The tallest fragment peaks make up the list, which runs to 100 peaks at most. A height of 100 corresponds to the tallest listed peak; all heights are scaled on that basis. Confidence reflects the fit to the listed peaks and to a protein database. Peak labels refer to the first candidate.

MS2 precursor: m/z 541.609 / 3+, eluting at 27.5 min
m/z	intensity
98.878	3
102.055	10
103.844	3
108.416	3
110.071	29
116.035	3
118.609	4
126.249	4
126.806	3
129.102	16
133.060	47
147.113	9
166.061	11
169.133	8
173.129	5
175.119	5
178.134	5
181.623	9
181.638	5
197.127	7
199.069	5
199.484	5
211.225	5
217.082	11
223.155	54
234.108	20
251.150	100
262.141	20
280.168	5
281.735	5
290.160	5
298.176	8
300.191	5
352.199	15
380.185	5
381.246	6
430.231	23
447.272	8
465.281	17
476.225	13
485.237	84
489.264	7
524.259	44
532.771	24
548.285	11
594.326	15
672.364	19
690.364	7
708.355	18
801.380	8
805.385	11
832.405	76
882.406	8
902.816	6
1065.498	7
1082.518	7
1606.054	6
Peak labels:
  102.055 immonium E
  110.071 immonium H
  116.035 y1-NH3
  133.060 y1
  169.133 internal-PV-CO
  197.127 internal-PV
  217.082 y2-NH3
  223.155 a2
  234.108 y2
  251.150 b2
  280.168 internal-PVT-H2O
  298.176 internal-PVT
  352.199 b3
  430.231 y4
  447.272 b4-H2O
  465.281 b4
  476.225 b8^2
  594.326 b5
  672.364 y6
  690.364 b6-H2O
  708.355 b6
  805.385 b7-NH3
  1065.498 b9
Possible peptides:
- HITLENNENKPVTN (0.99)
Modifications: none
Formula: C68H111N21O25
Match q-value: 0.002
Precursor neutral mass: 1621.805 Da
Peptide ends: one end was not made by the enzyme

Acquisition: The analysed material came from Arabidopsis thaliana. Recorded for this sample: genotype: DCS3 overexpression (HA tag); treatment: immunoprecipitation bait DCS3 (HA tag). The digest was prepared with trypsin. Setup: Orbitrap Fusion, HCD.